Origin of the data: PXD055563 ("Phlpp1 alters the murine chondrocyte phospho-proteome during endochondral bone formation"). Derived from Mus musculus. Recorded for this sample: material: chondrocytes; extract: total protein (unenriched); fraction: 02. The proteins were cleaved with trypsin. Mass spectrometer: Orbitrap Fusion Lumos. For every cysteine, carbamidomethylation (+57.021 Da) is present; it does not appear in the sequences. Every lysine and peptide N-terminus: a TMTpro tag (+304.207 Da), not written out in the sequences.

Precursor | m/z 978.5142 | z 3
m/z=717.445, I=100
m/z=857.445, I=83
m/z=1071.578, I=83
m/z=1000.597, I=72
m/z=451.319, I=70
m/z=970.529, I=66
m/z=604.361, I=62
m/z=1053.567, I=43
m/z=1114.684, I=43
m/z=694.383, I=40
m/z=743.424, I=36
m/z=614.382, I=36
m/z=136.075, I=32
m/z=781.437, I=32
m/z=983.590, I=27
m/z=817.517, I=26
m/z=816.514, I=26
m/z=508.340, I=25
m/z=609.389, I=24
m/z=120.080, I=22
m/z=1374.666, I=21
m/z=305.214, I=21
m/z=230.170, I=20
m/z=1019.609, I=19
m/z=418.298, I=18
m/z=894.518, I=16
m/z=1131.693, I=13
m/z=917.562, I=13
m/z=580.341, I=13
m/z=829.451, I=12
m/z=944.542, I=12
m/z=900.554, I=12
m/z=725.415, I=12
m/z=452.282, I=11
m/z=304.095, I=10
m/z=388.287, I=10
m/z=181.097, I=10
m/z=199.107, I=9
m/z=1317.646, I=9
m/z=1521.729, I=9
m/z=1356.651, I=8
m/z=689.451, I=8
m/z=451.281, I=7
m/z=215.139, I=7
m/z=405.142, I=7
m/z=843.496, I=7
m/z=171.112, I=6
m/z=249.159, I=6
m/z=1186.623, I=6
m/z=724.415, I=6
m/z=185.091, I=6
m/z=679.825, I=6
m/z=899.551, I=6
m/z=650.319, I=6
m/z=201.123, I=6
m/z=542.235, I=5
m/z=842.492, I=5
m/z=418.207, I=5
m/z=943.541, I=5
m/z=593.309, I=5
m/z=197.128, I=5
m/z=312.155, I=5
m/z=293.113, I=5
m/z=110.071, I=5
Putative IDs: {"FQNYLTMDGFLLYELGDTGK": "confident, 99%"}
PTMs: only the fixed ones
Calculated monoisotopic mass: 2932.5178 Da
Error: +1.0 ppm
Explained intensity: 51%
Bond coverage: 16 of 19
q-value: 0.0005
Protein: Protein disulfide-isomerase TMX3 (Tmx3, Q8BXZ1)
Position in protein: 231-250
Protein's organism: Mus musculus
Explained peaks:
* 857.445 = b(4)+
* 1071.578 = b(6)+
* 451.319 = y(1)+
* 970.529 = b(5)+
* 1053.567 = b(6)-H2O+
* 694.383 = b(3)+
* 136.075 = immonium Y
* 781.437 = y(5)+
* 508.340 = y(2)+
* 609.389 = y(3)+
* 120.080 = immonium F
* 1374.666 = b(9)+
* 305.214 = cleaved tag
* 894.518 = y(6)+
* 580.341 = b(2)+
* 829.451 = a(4)+
* 452.282 = b(1)+
* 304.095 = int MDG
* 1317.646 = b(8)+
* 1521.729 = b(10)+
* 1356.651 = b(9)-H2O+
* 215.139 = int LT
* 405.142 = int TMDG
* 171.112 = int LG
* 1186.623 = y(8)+
* 724.415 = y(4)+
* 197.128 = int LT-H2O
* 293.113 = int YE
Looks chimeric with: LGEIVTTIPTIGFNVETVEYK (3+), giving b(3)+ 604.361, y(2)+ 614.382, b(4)+ 717.445, y(3)+ 743.424, b(5)+ 816.514, y(4)+ 842.492, b(6)+ 917.562, y(5)+ 943.541, b(8)+ 1131.693